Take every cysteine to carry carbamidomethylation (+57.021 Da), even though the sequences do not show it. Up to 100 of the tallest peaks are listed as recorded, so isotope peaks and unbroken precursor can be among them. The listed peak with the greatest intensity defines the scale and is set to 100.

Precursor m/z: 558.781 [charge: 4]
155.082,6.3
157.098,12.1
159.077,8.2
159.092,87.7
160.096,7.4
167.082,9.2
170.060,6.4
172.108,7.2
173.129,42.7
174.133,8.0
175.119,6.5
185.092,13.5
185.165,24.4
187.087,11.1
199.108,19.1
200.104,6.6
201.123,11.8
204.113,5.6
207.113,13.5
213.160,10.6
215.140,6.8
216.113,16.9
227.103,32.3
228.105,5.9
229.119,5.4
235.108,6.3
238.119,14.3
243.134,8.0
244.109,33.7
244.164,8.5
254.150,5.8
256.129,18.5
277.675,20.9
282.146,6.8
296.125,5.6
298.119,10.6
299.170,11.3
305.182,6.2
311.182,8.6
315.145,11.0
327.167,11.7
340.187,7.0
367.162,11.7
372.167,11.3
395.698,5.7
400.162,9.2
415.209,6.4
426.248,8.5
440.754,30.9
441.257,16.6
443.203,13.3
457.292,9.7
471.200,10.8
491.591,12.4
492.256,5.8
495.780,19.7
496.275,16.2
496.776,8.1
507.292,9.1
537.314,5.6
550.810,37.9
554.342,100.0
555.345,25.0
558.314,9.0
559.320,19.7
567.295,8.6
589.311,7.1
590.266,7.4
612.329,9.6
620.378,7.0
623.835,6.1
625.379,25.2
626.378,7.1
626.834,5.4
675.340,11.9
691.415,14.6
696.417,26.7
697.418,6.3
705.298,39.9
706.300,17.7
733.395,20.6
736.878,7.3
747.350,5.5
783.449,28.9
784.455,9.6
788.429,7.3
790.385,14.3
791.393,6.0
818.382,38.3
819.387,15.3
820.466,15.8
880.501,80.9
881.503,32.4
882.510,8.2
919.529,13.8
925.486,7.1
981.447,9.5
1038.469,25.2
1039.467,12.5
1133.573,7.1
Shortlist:
  AYAHFDIYGWQPSAAPGRPK - 0.99
Modified residues: none | Chemical formula: C105H146N28O27 | Calculated monoisotopic mass: 2231.0912 Da | Share of listed intensity explained: 64% | Cleavages seen: 13 of 19 | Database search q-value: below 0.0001 | Source protein: Leucyl aminopeptidase (Pden_2707, A1B5J7) | Residues: 429-448 | Taxon: Paracoccus denitrificans | Measured neutral mass: 2231.095 Da | Order not fixed by the main ion series: A1-Y2, A3-H4, F5-D6, W10-Q11, G17-R18, P19-K20
Fragment ions: int(PG) 155.082, int(PS-CO) 157.098, int(SA) 159.077, imm. W 159.092, imm. W iso1 160.096, int(PS-H2O) 167.082, int(PS) 185.092, int(DI-CO) 201.123, a2 207.113, int(GW-CO) 216.113, int(DI) 229.119, b2 235.108, int(PSA-H2O) 238.119, int(GW) 244.109, y2 244.164, int(PSA) 256.129, y5++ 277.675, int(PGR) 311.182, int(WQ) 315.145, int(PSAA) 327.167, int(YAH) 372.167, int(HFD) 400.162, a4 415.209, y9++ 440.754, y9++ iso1 441.257, b4 443.203, y4 457.292, int(AHFD) 471.200, y10-H2O++ 495.780, y5-NH3 537.314, y5 554.342, y5 iso1 555.345, y11-NH3++ 589.311, y6 625.379, y6 iso1 626.378, y7 696.417, y7 iso1 697.418, b6 705.298, b6 iso1 706.300, y8 783.449, y8 iso1 784.455, a7 790.385, a7 iso1 791.393, b7 818.382, b7 iso1 819.387, y9 880.501, y9 iso1 881.503, y9 iso2 882.510, b8 981.447, b9 1038.469, b9 iso1 1039.467

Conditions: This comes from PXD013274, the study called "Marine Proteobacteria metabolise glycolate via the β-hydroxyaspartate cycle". organism=Paracoccus denitrificans PD1222. The sample: strain: PD1222; material: cells; time: mid-exponential phase; extract: SDS lysate, tryptic peptides (SP3). Protein digestion was performed with trypsin. Acquired on Q Exactive.